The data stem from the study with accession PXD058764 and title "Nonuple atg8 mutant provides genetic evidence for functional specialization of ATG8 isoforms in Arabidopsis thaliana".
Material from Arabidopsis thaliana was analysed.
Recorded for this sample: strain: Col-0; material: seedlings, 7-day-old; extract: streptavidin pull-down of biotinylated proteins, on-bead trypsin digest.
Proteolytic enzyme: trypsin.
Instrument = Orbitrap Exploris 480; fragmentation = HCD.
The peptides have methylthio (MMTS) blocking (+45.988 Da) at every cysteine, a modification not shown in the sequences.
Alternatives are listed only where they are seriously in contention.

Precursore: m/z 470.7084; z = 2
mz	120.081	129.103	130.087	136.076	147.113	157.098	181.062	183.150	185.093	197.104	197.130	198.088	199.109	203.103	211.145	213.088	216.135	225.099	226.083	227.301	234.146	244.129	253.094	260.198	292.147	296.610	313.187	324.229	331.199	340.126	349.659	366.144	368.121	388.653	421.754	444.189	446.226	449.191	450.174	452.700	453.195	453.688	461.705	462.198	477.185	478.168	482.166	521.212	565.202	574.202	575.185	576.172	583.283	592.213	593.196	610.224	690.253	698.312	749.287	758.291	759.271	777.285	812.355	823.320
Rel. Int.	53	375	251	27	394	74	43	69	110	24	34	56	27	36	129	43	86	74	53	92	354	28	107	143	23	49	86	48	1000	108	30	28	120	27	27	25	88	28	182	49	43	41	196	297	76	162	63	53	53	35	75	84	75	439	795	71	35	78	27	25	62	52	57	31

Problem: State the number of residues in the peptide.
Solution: Its length is 8 residues.

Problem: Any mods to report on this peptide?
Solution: No, none to report.

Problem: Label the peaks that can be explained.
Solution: 147.113 [y1 +K]; 234.146 [y2 +S]; 331.199 [y3 +P]; 446.226 [y4 +D]; 583.283 [y5 +H]; 292.147 [y5++]; 698.312 [y6 +D]; 349.659 [y6++]; 812.355 [y7 +N]; 610.224 [b5]; 129.103 [y1-H2O]; 130.087 [y1-NH3]; 216.135 [y2-H2O]; 313.187 [y3-H2O]; 225.099 [b2-H2O]; 226.083 [b2-NH3]; 340.126 [b3-H2O]; 477.185 [b4-H2O]; 478.168 [b4-NH3]; 592.213 [b5-H2O]; 593.196 [b5-NH3]; 296.610 [b5-H2O++]; 690.253 [b6-NH3]; 777.285 [b7-NH3]; 388.653 [b7-H2O++]; 461.705 [precursor-H2O++]; 462.198 [precursor-NH3++]; 157.098 [int PS-CO]; 185.093 [int PS]; 213.088 [int DP]; 253.094 [int DH]; 368.121 [int DHD]; 482.166 [int NDHD]

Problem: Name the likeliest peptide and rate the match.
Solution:
1) QNDHDPSK - 99%

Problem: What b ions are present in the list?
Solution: b5.

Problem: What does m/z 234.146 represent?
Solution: The peak at m/z 234.146 comes from y2, that is, the last 2 residues (SK), charge 1+.